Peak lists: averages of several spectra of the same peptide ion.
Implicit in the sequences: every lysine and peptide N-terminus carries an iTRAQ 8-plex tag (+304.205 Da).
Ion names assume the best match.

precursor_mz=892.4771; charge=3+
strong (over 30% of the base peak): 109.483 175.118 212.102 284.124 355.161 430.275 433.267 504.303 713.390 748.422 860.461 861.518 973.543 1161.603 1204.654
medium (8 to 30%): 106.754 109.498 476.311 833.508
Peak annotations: 175.118 -> y1; 212.102 -> int(PN); 284.124 -> int(PAD); 355.161 -> int(PADA); 430.275 -> y4; 433.267 -> b1; 476.311 -> a2; 504.303 -> b2; 713.390 -> y7; 748.422 -> b4; 833.508 -> a5; 860.461 -> y8; 861.518 -> b5; 973.543 -> y9; 1161.603 -> y11; 1204.654 -> b8
Proposed peptide: QAPFLLDDPNVGMLFPADAIAR 50%; or QAPFLLDDPNVGMIFPADAIAR 50%

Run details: Derived from Arabidopsis thaliana. Fragmented by HCD.